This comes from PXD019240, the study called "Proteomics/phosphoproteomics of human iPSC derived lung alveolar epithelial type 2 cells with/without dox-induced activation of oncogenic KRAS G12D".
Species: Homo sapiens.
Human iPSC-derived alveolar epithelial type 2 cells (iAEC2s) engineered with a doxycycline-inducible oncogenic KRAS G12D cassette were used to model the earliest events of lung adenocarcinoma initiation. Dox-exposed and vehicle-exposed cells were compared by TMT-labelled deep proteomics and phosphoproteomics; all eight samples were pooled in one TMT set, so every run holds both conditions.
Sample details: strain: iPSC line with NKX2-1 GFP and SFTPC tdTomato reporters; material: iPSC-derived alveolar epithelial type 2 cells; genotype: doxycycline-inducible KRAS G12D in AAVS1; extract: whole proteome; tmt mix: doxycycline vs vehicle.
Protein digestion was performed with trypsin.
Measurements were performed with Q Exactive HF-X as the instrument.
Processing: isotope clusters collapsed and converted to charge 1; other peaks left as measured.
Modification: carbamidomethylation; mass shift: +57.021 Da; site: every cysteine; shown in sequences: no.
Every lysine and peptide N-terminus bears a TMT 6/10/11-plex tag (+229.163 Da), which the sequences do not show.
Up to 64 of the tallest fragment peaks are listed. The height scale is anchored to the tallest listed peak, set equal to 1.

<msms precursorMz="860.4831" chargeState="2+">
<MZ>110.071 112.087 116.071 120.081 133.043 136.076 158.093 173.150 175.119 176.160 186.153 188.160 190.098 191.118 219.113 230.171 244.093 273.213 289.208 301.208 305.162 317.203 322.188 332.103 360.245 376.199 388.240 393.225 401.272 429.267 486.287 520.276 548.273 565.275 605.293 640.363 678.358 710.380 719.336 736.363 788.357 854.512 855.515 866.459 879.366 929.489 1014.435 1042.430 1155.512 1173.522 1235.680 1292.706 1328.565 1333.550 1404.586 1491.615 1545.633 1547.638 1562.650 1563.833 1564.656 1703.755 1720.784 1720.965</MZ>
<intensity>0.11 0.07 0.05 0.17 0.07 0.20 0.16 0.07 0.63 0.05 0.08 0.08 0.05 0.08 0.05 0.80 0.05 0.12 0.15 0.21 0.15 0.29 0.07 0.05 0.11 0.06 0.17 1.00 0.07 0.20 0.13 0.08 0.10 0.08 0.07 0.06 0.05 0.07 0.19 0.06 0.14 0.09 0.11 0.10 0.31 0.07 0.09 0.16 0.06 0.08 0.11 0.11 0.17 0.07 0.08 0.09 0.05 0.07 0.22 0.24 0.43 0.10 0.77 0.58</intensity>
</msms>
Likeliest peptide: AQGPGPEPTLGPLTR (90%)
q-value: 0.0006 | From protein: Transmembrane prolyl 4-hydroxylase (P4HTM, Q9NXG6) | Position in protein: 99-113 | Organism: Homo sapiens
Fragment ions:
* 175.119 = y1
* 854.512 = y8
* 710.380 = y14²⁺
* 301.208 = b1
* 429.267 = b2
* 486.287 = b3
* 640.363 = b5
* 866.459 = b7
* 158.093 = y1-NH3
* 273.213 = a1
* 401.272 = a2
* 112.087 = immonium R-NH3
* 230.171 = cleaved tag